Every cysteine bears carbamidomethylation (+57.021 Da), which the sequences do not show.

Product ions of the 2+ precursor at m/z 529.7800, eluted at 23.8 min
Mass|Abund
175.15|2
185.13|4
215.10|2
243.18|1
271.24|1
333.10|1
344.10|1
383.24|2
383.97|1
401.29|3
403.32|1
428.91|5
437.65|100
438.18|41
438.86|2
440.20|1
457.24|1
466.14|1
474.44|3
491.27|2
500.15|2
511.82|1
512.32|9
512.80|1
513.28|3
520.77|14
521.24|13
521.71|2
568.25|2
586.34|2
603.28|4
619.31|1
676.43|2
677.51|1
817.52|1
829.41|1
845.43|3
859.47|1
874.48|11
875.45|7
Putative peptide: ALPTGQGTTGR (high)
Modifications: none | Molecular formula: C43H75N15O16 | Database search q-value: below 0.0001 | Taxon: Prymnesium parvum | Neutral mass: 1057.545 Da | Residues whose order the peaks leave open: A1-L2, P3-T4, G5-R11
Marked peaks: y7 676.43 | y9 874.48 | y9(2+) 437.65 | b2 185.13 | y9-H2O(2+) 428.91 | prec-H2O(2+) 520.77 | y7 M+1 677.51 | y9 M+1 875.45

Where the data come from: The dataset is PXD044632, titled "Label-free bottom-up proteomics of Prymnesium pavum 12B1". Source species: Prymnesium parvum. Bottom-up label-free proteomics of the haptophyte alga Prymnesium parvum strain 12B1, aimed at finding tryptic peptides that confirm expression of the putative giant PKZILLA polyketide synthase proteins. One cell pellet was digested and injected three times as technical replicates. Protein cleavage by trypsin. Instrument: Orbitrap Fusion; fragmentation: CID. MS2 resolution: low (0.5 m/z tolerance).